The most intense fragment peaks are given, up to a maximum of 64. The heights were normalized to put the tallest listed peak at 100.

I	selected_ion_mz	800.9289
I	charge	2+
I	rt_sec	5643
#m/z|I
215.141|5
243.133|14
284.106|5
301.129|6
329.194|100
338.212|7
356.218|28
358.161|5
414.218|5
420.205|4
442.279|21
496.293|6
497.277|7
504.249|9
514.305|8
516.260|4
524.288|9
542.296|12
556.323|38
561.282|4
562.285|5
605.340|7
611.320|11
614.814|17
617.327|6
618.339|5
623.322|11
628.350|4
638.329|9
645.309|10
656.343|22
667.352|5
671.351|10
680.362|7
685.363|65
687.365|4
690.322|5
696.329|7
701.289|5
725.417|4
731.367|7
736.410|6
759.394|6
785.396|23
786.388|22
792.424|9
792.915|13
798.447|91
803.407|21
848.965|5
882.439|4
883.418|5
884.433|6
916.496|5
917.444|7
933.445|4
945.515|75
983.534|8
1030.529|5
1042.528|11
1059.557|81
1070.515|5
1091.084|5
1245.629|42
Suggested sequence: ELLWNFLENIPGR 0.99
Mods: none; Mass error: +1.4 ppm; Matched intensity: 81%; Neutral mass: 1599.843 Da; Residues the ladder does not order: P11-R13
Peak assignments: 215.141 a_2, 243.133 b_2, 301.129 WN internal, 329.194 y_3, 338.212 b_3-H2O, 356.218 b_3, 442.279 y_4, 504.249 NFLE internal, 514.305 a_4, 524.288 b_4-H2O, 542.296 b_4, 556.323 y_5, 561.282 LWNF internal, 614.814 y_10-NH3^2, 623.322 y_10^2, 628.350 a_5, 638.329 b_5-H2O, 656.343 b_5, 667.352 y_6-H2O, 671.351 y_11-NH3^2, 685.363 y_6, 736.410 y_12^2, 785.396 b_6-H2O, 786.388 b_6-NH3, 792.424 parent-NH3^2, 798.447 y_7, 803.407 b_6, 916.496 b_7, 945.515 y_8, 1042.528 y_9-NH3, 1059.557 y_9, 1245.629 y_10

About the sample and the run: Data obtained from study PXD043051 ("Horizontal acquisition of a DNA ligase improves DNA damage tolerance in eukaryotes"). The sample is from Adineta vaga. Recorded for this sample: material: whole animal soluble protein extract. The digest was prepared with trypsin. Spectrometer: timsTOF Pro.